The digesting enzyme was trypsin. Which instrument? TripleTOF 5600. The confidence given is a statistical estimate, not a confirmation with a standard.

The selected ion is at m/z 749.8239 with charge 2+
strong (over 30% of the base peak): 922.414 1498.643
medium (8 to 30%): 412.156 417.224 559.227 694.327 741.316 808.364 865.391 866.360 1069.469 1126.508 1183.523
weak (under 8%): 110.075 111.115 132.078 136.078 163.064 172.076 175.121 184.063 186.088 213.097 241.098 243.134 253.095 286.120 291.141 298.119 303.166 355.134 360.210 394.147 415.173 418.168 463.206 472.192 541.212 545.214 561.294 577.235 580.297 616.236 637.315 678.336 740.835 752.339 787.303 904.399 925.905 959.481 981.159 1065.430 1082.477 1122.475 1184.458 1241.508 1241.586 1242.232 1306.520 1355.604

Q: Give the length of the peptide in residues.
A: A total of 19 residues.

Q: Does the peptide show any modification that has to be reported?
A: None to report.

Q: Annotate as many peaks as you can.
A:
m/z 1498.643: p
m/z 922.414: y11
m/z 808.364: y9
m/z 417.224: y4
m/z 865.391: y10
m/z 1069.469: y12
m/z 741.316: p-17(2+)
m/z 1126.508: y13
m/z 694.327: y7
m/z 412.156: b7-18
m/z 559.227: b8-18
m/z 1183.523: y14
m/z 637.315: y6
m/z 577.235: b8
m/z 355.134: b6-18
m/z 298.119: b5-18
m/z 616.236: b9-18
m/z 136.078: Imm-Y
m/z 175.121: y1
m/z 186.088: internal-GQ
m/z 787.303: b12-18
m/z 1306.520: b18-18

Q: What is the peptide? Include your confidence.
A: SGGGGGGFGGGGGGYGGQR
Confidence: very strong
Alternatives: none

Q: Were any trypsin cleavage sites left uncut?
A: No missed cleavages.

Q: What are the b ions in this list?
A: b8.

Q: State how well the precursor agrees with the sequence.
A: From the calculated m/z, 749.8245, an error of -0.8 ppm follows.